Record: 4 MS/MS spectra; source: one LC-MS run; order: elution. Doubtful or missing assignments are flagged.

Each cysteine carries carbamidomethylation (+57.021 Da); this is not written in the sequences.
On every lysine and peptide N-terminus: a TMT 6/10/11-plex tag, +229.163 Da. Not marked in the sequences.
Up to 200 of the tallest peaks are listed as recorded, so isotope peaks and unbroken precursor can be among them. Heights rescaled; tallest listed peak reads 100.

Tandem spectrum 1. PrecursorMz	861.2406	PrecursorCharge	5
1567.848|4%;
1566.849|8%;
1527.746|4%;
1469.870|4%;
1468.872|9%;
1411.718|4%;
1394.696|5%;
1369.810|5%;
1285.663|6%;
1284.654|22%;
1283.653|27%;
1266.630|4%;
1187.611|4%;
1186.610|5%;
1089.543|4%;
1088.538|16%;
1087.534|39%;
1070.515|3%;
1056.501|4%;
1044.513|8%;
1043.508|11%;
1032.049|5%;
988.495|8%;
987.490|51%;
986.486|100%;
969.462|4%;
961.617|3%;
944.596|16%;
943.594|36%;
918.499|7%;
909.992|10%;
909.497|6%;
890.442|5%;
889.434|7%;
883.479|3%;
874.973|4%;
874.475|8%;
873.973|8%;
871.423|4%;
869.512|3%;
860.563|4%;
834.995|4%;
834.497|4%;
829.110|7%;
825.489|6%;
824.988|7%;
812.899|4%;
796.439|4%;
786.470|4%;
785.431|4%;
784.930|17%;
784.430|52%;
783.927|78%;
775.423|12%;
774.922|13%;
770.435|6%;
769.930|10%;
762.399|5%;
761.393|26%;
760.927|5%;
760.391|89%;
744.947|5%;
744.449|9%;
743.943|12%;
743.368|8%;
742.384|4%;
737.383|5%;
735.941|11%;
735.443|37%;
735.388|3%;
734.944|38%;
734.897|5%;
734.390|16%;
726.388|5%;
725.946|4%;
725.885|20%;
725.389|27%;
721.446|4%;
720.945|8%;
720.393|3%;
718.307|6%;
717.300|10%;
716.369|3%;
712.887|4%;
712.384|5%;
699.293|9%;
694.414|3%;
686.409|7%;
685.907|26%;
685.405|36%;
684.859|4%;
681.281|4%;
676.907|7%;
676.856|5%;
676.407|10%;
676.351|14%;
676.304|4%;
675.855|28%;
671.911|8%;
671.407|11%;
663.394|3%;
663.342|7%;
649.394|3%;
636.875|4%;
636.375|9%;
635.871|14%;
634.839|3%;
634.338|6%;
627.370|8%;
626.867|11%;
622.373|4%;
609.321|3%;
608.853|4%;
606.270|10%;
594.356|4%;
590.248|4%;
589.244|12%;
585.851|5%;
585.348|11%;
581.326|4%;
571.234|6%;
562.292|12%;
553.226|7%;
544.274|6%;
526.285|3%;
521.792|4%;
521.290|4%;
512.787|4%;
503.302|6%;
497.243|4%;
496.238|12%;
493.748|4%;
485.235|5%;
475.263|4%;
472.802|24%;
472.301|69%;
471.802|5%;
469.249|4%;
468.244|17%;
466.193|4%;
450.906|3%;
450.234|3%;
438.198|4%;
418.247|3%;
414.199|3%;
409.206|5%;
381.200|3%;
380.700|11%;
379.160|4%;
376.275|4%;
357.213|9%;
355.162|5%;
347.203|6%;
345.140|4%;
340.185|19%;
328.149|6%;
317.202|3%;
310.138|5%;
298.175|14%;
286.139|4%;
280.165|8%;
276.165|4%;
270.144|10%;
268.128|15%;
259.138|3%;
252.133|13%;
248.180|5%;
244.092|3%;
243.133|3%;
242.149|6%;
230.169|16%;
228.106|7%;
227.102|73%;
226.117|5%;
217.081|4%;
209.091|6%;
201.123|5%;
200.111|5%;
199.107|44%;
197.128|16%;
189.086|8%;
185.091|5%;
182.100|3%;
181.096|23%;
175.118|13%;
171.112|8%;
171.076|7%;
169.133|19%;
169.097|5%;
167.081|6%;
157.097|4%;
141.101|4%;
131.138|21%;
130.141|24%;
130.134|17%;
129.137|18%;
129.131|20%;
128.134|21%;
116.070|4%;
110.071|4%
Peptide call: SSVKT[Phospho]PETVVPTAPELQPSTSTDQPVTPEPTSQATR
How sure: good, 90%
Formula: C176[13C]8H304N45[15N]2O68P | Mass error: -1.3 ppm | Bond coverage: 21 of 35 | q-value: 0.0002 | Protein match: Mediator of DNA damage checkpoint protein 1 (MDC1, Q14676) | Species: Homo sapiens
Assigned peaks:
* 986.486 = y9
* 760.391 = y7
* 783.927 = b10^2
* 227.102 = int(PE)
* 472.301 = b5-98^2
* 784.430 = b10^2 13C
* 987.490 = y9 13C
* 199.107 = int(PT)
* 1087.534 = y10
* 734.944 = b10-98^2
* 735.443 = b10-98^2 13C
* 943.594 = b5-98
* 685.405 = b9-98^2
* 675.855 = b8-18^2
* 1283.653 = y12
* 725.389 = b9-18^2
* 761.393 = y7 13C
* 685.907 = b9-98^2 13C
* 130.141 = tag reporter
* 472.802 = b5-98^2 13C
* 181.096 = int(PT-18)
* 1284.654 = y12 13C
* 128.134 = tag reporter
* 131.138 = tag reporter
* 725.885 = b9-18^2 13C
* 129.131 = tag reporter
* 169.133 = int(VP-28)
* 340.185 = int(PEL)
* 129.137 = tag reporter
* 784.930 = b10^2 13C2
* 468.244 = int(PELQ)
* 130.134 = tag reporter
* 1088.538 = y10 13C
* 230.169 = cleaved tag
* 197.128 = int(VP)
* 944.596 = b5-98 13C
* 734.390 = b9^2
* 268.128 = int(PST-18)
* 298.175 = int(VPT)
* 635.871 = b8-98^2
* 676.351 = b8-18^2 13C
* 774.922 = b10-18^2
* 252.133 = int(PTA-18)
* 175.118 = y1
* 589.244 = int(PSTSTD)
* 496.238 = int(PTAPE)
* 562.292 = y5
* 775.423 = b10-18^2 13C
* 735.941 = b10-98^2 13C2
* 380.700 = y7^2
* 585.348 = b7-98^2
* 270.144 = int(PTA)
* 909.992 = b13-17^2
* 636.375 = b8-98^2 13C
* 1468.872 = b10-98
* 874.475 = b12-18^2 13C
* 280.165 = int(VPT-18)
* 988.495 = y9 13C2
* 1566.849 = b10
* 743.368 = y7-17
* 171.112 = int(PT-28)
* 873.973 = b12-18^2
* 189.086 = int(ST)
* 663.342 = y6
* 228.106 = int(PE) 13C
* 889.434 = y8
* 171.076 = int(ST-18)
* 918.499 = b13^2
* 686.409 = b9-98^2 13C2
* 1285.663 = y12 13C2
* 909.497 = b13-18^2
* 209.091 = int(PE-18)
* 167.081 = int(PS-18)
* 503.302 = b3
* 544.274 = y10^2
* 634.338 = b7^2
* 242.149 = int(LQ)
* 347.203 = y3
* 328.149 = int(PET)
* 585.851 = b7-98^2 13C
* 1186.610 = y11
* 310.138 = int(PET-18)
* 226.117 = int(QP)
* 201.123 = int(TV)
* 1369.810 = b9-98
* 185.091 = int(PS)
* 200.111 = int(PT) 13C
* 485.235 = y9-17^2
* 676.856 = b8-18^2 13C2
* 1394.696 = y13-17
* 762.399 = y7 13C2
* 726.388 = b9-18^2 13C2
* 734.897 = b9^2 13C
* 890.442 = y8 13C
* 169.097 = int(AP)
* 469.249 = int(PELQ) 13C
* 521.290 = b5^2
* 969.462 = y9-17
* 286.139 = int(PST)
* 785.431 = b10^2 13C3
* 1469.870 = b10-98 13C
* 874.973 = b12-18^2 13C2
* 1567.848 = b10 13C
* 521.792 = b5^2 13C
* 871.423 = y8-18
* 684.859 = b8^2
* 497.243 = int(PTAPE) 13C
* 493.748 = y9^2
* 1089.543 = y10 13C2
* 276.165 = y2
* 217.081 = int(TD)
* 1411.718 = y13
* 345.140 = int(TDQ)
* 590.248 = int(PSTSTD) 13C
* 742.384 = y7-18
* 1187.611 = y11 13C
* 475.263 = y4
* 636.875 = b8-98^2 13C2
* 1266.630 = y12-17
* 141.101 = int(AP-28)
* 157.097 = int(PS-28)
* 244.092 = int(DQ)
* 1070.515 = y10-17
* 609.321 = int(PTAPEL)
* 317.202 = b1
* 381.200 = y7^2 13C
* 243.133 = int(EL)
* 634.839 = b7^2 13C
* 414.199 = int(QPST)
* 182.100 = int(PT-18) 13C
* 526.285 = int(PETVV)
* 869.512 = b13-98^2
* 259.138 = y2-17

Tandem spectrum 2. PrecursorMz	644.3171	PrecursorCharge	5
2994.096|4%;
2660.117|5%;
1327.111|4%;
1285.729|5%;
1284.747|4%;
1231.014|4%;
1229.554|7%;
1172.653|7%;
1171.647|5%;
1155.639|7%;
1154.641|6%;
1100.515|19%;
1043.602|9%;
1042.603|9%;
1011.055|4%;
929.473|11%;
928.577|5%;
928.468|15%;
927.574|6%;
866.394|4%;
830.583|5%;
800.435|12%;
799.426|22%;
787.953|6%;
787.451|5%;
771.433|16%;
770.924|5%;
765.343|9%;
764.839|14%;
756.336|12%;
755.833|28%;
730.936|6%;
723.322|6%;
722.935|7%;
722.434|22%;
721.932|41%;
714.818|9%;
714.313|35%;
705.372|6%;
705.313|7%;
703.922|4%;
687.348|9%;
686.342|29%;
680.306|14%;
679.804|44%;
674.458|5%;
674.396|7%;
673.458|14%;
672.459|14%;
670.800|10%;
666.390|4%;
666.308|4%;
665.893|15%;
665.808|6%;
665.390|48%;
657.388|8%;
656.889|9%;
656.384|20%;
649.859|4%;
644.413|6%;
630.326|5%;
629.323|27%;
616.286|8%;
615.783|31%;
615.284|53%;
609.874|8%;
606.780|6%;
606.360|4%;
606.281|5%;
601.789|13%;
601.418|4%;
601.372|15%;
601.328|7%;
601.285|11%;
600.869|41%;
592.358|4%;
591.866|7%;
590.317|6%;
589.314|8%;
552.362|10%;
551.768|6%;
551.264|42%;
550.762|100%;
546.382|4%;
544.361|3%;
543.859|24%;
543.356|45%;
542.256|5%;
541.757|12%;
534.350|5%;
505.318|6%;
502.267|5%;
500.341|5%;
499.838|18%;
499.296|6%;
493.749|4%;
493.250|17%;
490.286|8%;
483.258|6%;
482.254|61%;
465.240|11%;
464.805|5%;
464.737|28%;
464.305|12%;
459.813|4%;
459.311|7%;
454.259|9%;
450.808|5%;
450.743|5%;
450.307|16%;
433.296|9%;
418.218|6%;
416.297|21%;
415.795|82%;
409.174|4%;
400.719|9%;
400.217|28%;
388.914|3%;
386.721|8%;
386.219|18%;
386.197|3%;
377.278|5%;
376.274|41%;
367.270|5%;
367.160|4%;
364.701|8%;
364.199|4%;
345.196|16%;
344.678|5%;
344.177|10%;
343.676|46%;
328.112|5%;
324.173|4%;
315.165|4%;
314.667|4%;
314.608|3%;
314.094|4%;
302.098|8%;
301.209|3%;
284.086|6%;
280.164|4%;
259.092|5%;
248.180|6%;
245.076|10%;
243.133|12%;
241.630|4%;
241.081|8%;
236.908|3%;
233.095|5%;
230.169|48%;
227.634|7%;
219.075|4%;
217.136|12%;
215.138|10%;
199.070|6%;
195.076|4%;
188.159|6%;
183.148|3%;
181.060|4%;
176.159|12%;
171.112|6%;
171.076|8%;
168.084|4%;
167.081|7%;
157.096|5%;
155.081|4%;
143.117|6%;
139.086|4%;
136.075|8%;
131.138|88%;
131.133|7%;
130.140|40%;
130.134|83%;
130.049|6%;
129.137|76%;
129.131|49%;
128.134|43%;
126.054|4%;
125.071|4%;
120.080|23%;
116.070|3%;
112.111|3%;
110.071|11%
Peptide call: DHFGLEGDEESTMLEDSVS[Phospho]PKK
How sure: firm, 99%
Formula: C127[13C]12H221N29[15N]3O50PS | Mass error: -0.5 ppm | Bond coverage: 17 of 21 | Protein match: Talin-1 (TLN1, Q9Y490) | Species: Homo sapiens
Assigned peaks:
* 550.762 = b8^2
* 131.138 = tag reporter
* 130.134 = tag reporter
* 415.795 = y3^2
* 129.137 = tag reporter
* 482.254 = b2
* 615.284 = b9^2
* 129.131 = tag reporter
* 665.390 = y8-98^2
* 230.169 = cleaved tag
* 343.676 = b4^2
* 543.356 = y6-98^2
* 679.804 = b10^2
* 128.134 = tag reporter
* 551.264 = b8^2 13C
* 721.932 = y9-98^2
* 600.869 = y7-98^2
* 376.274 = y1
* 130.140 = tag reporter
* 714.313 = b11-18^2
* 615.783 = b9^2 13C
* 686.342 = b4
* 464.737 = b6^2
* 400.217 = b5^2
* 629.323 = b3
* 543.859 = y6-98^2 13C
* 120.080 = immonium F
* 799.426 = b5
* 722.434 = y9-98^2 13C
* 416.297 = y3^2 13C
* 1100.515 = b8
* 499.838 = y5-98^2
* 493.250 = b7^2
* 345.196 = b1
* 771.433 = a5
* 450.307 = y4-98^2
* 601.372 = y7-98^2 13C
* 665.893 = y8-98^2 13C
* 928.468 = b6
* 680.306 = b10^2 13C
* 764.839 = b12-18^2
* 800.435 = b5 13C
* 541.757 = b8-18^2
* 243.133 = int(LE)
* 465.240 = b6^2 13C
* 929.473 = b6 13C
* 110.071 = immonium H
* 245.076 = int(DE)
* 344.177 = b4^2 13C
* 670.800 = b10-18^2
* 215.138 = int(LE-28)
* 765.343 = b12-18^2 13C
* 454.259 = a2
* 400.719 = b5^2 13C
* 714.818 = b11-18^2 13C
* 687.348 = b4 13C
* 302.098 = int(EGD)
* 616.286 = b9^2 13C2
* 241.081 = int(EE-18)
* 490.286 = y4-18^2
* 601.328 = a3
* 1229.554 = b9
* 131.133 = tag reporter
* 722.935 = y9-98^2 13C2
* 705.372 = y8-18^2
* 723.322 = b11^2
* 606.780 = b9-18^2 13C
* 171.112 = int(GL)
* 499.296 = y4^2
* 551.768 = b8^2 13C2
* 143.117 = int(GL-28)
* 787.953 = y10-98^2 13C
* 284.086 = int(EGD-18)
* 483.258 = b2 13C
* 830.583 = y3
* 787.451 = y10-98^2
* 259.092 = int(EE)
* 377.278 = y1 13C
* 770.924 = y9^2
* 450.808 = y4-98^2 13C
* 344.678 = b4^2 13C2
* 500.341 = y5-98^2 13C
* 233.095 = int(TM)
* 542.256 = b8-18^2 13C
* 630.326 = b3 13C
* 606.281 = b9-18^2
* 367.270 = y2^2
* 241.630 = b2^2
* 315.165 = b3^2
* 493.749 = b7^2 13C
* 649.859 = y7^2
* 666.390 = y8-98^2 13C2
* 544.361 = y6-98^2 13C2

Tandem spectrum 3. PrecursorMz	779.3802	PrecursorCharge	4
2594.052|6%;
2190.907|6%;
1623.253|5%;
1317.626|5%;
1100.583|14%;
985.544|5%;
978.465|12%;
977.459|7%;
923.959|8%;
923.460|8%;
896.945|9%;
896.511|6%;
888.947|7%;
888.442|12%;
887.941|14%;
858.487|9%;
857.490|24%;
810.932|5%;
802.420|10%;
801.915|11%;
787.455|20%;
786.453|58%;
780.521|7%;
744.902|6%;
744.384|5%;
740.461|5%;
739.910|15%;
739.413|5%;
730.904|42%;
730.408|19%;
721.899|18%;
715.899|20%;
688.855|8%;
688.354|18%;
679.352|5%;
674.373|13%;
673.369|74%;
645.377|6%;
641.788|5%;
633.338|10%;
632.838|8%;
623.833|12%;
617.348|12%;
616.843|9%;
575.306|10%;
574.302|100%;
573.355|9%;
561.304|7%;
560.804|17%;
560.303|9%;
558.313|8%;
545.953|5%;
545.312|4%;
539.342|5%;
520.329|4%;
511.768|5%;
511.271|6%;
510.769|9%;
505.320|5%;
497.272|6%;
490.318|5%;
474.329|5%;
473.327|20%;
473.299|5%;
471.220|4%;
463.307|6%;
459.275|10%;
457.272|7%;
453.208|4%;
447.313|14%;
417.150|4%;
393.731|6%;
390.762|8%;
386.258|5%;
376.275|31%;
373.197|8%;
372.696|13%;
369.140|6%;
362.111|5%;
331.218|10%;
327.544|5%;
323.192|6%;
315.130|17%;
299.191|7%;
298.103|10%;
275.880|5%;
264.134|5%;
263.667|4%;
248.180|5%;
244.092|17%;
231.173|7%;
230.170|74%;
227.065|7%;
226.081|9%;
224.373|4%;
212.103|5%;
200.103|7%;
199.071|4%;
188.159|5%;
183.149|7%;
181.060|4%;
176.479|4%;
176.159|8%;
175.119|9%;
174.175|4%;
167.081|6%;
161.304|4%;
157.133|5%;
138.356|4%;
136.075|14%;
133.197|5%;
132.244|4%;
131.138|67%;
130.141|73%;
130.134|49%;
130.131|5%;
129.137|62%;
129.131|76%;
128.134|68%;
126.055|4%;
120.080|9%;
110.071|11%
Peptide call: TQDVLAQDAAGDNLEMMAPSRGS[Phospho]AK
How sure: fair, 80%
Lower-ranked matches: TQDVLAQDAAGDNLEMMAPS[Phospho]RGSAK (speculative, 20%)
Protein match: Centrosomal protein of 131 kDa (CEP131, Q9UPN4) | Species: Homo sapiens
Assigned peaks for the leading candidate:
* 574.302 = b3
* 129.131 = tag reporter
* 230.170 = cleaved tag
* 673.369 = b4
* 130.141 = tag reporter
* 128.134 = tag reporter
* 131.138 = tag reporter
* 129.137 = tag reporter
* 786.453 = b5
* 130.134 = tag reporter
* 376.275 = y1
* 857.490 = b6
* 787.455 = b5 13C
* 688.354 = y11-98^2
* 315.130 = int(AQD)
* 244.092 = int(AGD)
* 887.941 = y15-98^2
* 1100.583 = b8
* 447.313 = y2
* 674.373 = b4 13C
* 623.833 = y10-98^2
* 888.442 = y15-98^2 13C
* 801.915 = y13-98^2
* 802.420 = y13-98^2 13C
* 575.306 = b3 13C
* 459.275 = b2
* 331.218 = b1
* 858.487 = b6 13C
* 573.355 = y4-98
* 688.855 = y11-98^2 13C
* 558.313 = y9-98^2
* 923.959 = y16-98^2 13C
* 923.460 = y16-98^2
* 200.103 = int(AAG)
* 231.173 = cleaved tag 13C
* 457.272 = y7-98^2
* 888.947 = y15-98^2 13C2
* 645.377 = a4
* 744.902 = y12-98^2
* 130.131 = tag reporter
* 985.544 = b7

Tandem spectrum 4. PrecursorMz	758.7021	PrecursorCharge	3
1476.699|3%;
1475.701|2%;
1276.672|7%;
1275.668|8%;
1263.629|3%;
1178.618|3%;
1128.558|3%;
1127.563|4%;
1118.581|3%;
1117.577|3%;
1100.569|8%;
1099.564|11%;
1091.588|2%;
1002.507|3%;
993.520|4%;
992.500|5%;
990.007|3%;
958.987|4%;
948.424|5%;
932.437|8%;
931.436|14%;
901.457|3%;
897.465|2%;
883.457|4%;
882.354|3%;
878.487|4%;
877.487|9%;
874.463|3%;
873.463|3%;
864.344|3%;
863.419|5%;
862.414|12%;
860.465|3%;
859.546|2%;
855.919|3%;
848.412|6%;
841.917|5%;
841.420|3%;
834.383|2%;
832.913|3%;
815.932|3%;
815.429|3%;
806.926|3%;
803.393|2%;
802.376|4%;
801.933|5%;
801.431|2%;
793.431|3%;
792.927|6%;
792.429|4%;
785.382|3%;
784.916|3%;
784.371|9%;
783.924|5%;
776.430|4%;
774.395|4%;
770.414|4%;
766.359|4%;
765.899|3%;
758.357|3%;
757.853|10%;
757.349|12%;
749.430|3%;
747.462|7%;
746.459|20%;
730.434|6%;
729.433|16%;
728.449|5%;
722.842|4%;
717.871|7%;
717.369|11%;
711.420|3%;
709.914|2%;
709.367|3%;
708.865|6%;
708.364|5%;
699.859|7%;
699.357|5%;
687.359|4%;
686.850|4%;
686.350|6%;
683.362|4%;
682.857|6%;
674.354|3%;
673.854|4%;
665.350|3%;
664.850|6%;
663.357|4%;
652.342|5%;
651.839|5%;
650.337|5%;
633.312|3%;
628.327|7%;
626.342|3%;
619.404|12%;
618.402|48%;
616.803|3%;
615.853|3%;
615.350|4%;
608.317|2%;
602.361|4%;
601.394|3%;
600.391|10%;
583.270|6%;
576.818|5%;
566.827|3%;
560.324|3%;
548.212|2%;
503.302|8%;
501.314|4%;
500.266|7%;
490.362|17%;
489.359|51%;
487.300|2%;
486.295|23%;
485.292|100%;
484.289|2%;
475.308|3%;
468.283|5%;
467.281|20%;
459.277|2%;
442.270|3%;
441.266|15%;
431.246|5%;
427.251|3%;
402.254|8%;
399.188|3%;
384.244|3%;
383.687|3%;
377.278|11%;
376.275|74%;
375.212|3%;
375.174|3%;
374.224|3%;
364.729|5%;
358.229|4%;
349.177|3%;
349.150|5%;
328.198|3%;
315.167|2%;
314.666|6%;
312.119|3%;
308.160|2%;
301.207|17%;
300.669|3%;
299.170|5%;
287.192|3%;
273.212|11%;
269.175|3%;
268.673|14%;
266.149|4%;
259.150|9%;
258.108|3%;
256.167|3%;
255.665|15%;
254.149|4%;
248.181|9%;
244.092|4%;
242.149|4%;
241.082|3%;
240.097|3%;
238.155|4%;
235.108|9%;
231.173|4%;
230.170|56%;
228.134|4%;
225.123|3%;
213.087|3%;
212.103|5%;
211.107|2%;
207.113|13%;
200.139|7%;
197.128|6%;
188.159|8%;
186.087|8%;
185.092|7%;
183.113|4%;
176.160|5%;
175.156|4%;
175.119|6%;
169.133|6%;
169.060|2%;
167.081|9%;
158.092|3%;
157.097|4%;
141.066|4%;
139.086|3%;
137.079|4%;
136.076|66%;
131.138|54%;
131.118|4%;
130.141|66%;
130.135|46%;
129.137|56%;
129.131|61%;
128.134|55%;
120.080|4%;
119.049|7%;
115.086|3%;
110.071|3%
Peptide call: GSGS[Phospho]QSSVPSVDQFTGVGIR
How sure: tentative, 60%
Lower-ranked matches: GSGSQS[Phospho]SVPSVDQFTGVGIR (speculative, 20%); GSGSQSS[Phospho]VPSVDQFTGVGIR (speculative, 5%)
Protein match: Structural maintenance of chromosomes protein 3 (SMC3, Q9UQE7) | Species: Homo sapiens
Assigned peaks for the leading candidate:
* 130.141 = tag reporter
* 129.131 = tag reporter
* 129.137 = tag reporter
* 230.170 = cleaved tag
* 128.134 = tag reporter
* 131.138 = tag reporter
* 130.135 = tag reporter
* 877.487 = y8
* 1275.668 = y12
* 628.327 = b5-98
* 500.266 = b4-98
* 1276.672 = y12 13C
* 175.119 = y1
* 431.246 = b3
* 231.173 = cleaved tag 13C
* 602.361 = y6
* 878.487 = y8 13C
* 501.314 = y5
* 120.080 = immonium F
* 882.354 = b7-18
* 374.224 = b2
* 749.430 = y7
* 901.457 = b8-98
* 287.192 = b1
* 158.092 = y1-17
* 1178.618 = y11
* 860.465 = y8-17
* 765.899 = y15-18^2
* 328.198 = y3-17
* 1091.588 = y10
* 484.289 = y5-17

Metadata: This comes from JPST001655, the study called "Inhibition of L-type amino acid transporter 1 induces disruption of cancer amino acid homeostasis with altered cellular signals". Organism of origin: Homo sapiens. Phosphoproteomics of three human biliary tract cancer cell lines treated briefly with the LAT1 inhibitor JPH203 versus untreated controls. Cells were treated for 15 or 30 minutes to find immediate phosphorylation signaling changes. Recorded for this sample: material: biliary tract cancer cells; strain: KKU-100; time: 30 min; extract: Fe(III)-IMAC phosphopeptide enrichment. Proteolysis was carried out with trypsin. Instrument of acquisition: Q Exactive.